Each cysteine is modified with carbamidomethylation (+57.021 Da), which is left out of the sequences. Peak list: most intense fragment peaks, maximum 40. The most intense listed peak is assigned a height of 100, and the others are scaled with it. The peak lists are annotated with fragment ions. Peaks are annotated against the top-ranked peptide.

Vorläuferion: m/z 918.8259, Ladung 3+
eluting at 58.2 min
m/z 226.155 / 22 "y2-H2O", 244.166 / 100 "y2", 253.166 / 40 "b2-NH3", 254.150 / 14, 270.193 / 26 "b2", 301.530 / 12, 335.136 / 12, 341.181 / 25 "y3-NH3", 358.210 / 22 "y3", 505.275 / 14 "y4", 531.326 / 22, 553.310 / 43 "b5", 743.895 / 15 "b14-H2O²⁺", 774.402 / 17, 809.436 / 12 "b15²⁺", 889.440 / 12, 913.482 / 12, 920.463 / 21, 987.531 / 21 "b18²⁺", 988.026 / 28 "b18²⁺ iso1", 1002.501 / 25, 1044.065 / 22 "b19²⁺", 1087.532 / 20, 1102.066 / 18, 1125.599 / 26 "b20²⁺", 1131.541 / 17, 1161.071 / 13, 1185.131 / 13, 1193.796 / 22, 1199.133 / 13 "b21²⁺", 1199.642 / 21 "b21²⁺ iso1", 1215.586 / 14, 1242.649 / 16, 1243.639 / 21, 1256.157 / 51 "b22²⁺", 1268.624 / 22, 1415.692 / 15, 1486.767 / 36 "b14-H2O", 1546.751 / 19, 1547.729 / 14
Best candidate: LRPGEPPTREAAQTLLENLYFNPK [fairly confident, 90%]
Modifications: none; Theoretical neutral mass: 2753.4501 Da; Mass error: +2.1 ppm; Share of listed intensity explained: 59%; Bonds covered: 8 of 23; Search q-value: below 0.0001; Order not shown by the fragments: L1-R2, P3-E5, P6-L15, L16-N18, P23-K24
Likely interfering peptide: GNYTFGLTEQVMFHEIDQDKIDR [z=3] - 335.136: b3, 531.326: y4, 889.440: y7, 1268.624: y10, 1415.692: y11

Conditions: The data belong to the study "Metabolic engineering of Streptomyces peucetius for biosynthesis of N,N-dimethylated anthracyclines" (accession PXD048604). The analysed material came from Streptomyces peucetius subsp. caesius. The protein sample was treated with trypsin for digestion. Note that the data were acquired on Q Exactive HF with HCD fragmentation.